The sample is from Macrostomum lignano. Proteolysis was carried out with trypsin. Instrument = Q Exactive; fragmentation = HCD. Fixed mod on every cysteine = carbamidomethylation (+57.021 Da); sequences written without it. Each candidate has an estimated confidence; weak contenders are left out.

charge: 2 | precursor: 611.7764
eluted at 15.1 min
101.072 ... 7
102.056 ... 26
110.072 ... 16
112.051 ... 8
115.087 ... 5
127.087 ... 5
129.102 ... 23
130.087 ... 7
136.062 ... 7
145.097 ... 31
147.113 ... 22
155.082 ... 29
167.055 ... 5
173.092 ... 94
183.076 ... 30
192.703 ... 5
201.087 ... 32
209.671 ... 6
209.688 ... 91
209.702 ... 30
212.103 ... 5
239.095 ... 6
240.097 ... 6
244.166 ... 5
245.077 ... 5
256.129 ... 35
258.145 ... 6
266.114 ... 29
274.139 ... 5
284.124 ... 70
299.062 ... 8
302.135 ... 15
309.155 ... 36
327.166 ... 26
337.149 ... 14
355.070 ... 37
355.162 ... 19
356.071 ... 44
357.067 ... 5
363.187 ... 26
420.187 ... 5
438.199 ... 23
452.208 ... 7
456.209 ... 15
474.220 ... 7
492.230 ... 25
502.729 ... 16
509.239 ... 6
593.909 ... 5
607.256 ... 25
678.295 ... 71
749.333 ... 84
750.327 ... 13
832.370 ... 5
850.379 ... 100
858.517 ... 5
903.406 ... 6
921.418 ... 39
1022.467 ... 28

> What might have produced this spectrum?
EATATAADESEK
Confidence in the match: 99%

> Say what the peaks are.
[(102.06, "a1"), (129.10, "y1-H2O"), (130.09, "y1-NH3"), (147.11, "y1"), (173.09, "a2"), (183.08, "b2-H2O"), (201.09, "b2"), (245.08, "int. DE"), (258.15, "y2-H2O"), (274.14, "a3"), (284.12, "b3-H2O"), (302.14, "b3"), (355.16, "b4-H2O"), (363.19, "y3"), (452.21, "y9-H2O^2"), (456.21, "b5-H2O"), (474.22, "b5"), (492.23, "y4"), (502.73, "y10-H2O^2"), (607.26, "y5"), (678.30, "y6"), (749.33, "y7"), (832.37, "y8-H2O"), (850.38, "y8"), (903.41, "y9-H2O"), (921.42, "y9"), (1022.47, "y10")]

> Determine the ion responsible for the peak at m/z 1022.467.
At m/z 1022.467 the ion is y10, which denotes the last 10 residues (TATAADESEK), charge 1+.

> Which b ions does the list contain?
b2, b3 and b5.

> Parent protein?
Uncharacterized protein (BOX15_Mlig012955g1, A0A267FZR0), residues 252 to 263; it is shared, with other genes numbering 1.